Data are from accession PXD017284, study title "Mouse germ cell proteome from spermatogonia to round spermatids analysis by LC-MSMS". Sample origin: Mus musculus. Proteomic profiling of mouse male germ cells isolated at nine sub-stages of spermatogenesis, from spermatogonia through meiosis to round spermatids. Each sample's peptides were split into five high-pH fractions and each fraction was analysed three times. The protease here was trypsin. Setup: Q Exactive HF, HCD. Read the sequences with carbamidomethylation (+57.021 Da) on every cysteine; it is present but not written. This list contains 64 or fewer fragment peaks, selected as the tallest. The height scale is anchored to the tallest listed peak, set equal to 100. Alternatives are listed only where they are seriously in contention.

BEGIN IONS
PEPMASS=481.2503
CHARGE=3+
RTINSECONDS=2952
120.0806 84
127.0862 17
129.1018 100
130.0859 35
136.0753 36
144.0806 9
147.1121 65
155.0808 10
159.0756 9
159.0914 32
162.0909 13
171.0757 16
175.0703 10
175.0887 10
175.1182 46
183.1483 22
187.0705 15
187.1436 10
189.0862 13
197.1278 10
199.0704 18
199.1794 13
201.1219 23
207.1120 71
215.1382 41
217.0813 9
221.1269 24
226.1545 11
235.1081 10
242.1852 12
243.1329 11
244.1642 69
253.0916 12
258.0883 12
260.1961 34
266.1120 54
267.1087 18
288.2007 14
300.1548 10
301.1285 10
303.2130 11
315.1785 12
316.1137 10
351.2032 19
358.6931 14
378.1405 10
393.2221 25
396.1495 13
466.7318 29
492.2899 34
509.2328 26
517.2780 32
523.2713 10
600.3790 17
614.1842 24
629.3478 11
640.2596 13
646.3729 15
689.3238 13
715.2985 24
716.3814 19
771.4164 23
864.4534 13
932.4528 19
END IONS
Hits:
  EGPLLSESHVAFR [0.99]
Theoretical neutral mass: 1440.7361 Da | Precursor error: -4.9 ppm | Intensity explained: 26% | Cleavages seen: 8 of 12 | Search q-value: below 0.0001 | Taxon: Mus musculus | Measured neutral mass: 1440.729 Da
Assigned peaks: immonium F 120.0806, a2 159.0756, y1 175.1182, b2 187.0705, b3-H2O 266.1120, y5^2 315.1785, y6^2 358.6931, y3 393.2221, y8^2 466.7318, y4 492.2899, y9^2 523.2713, y5 629.3478, y6 716.3814, y8 932.4528
Further peaks fit a co-eluting peptide: HEELMLGDPCLK (3+), giving y1 147.1121, y2 260.1961, b2 267.1087, b3 396.1495, b4 509.2328, y4 517.2780, y6 689.3238